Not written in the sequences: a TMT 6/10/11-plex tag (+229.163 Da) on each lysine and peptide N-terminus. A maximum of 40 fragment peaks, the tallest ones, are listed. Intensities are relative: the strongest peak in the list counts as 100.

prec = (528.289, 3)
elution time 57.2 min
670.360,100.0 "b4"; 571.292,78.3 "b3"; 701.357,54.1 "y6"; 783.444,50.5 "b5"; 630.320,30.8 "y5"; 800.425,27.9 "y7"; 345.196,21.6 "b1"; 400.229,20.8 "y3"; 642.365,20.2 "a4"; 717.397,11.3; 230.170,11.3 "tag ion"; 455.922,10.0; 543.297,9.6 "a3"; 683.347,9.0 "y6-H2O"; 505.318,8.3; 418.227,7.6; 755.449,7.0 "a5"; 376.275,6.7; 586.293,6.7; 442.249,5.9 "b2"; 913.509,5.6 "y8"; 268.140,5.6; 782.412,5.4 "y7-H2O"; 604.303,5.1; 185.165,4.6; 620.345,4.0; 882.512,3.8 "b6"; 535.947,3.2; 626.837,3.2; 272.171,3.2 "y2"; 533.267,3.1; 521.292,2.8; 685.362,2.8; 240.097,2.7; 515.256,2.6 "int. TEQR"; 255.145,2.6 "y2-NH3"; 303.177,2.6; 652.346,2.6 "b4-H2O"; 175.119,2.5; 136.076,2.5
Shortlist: {"DPEVLVATEQRP": "strong"}
Chemical formula: C66[13C]4H116N17[15N]O23 | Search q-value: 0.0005 | Protein match: Proteasome subunit alpha type-1 (Prosalpha6, P12881) | Organism: Drosophila melanogaster | Observed mass: 1581.845 Da | Order not fixed by the main ion series: T8-E9, R11-P12

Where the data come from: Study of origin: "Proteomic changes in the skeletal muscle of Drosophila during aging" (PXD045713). The biological source of the sample is Drosophila melanogaster. The study asks how the skeletal muscle proteome of Drosophila changes with age, as part of work on the ubiquitin-conjugating enzyme UBE2D/eff in proteostasis. Thoraces from young (1-week) and old (8-week) male w1118 flies (5 biological replicates each) were TMT-labelled, pooled and fractionated, so every run holds all samples. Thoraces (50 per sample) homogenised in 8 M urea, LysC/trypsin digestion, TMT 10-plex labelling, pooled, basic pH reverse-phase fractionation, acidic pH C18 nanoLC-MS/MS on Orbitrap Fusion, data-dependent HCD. Recorded for this sample: run type: fraction series; strain: w1118; material: thorax (skeletal muscle), male; mixed conditions: age 1 week and 8 weeks; fraction: 1. Peptides were generated by digestion with trypsin. Mass spectrometer Orbitrap Fusion, fragmentation HCD.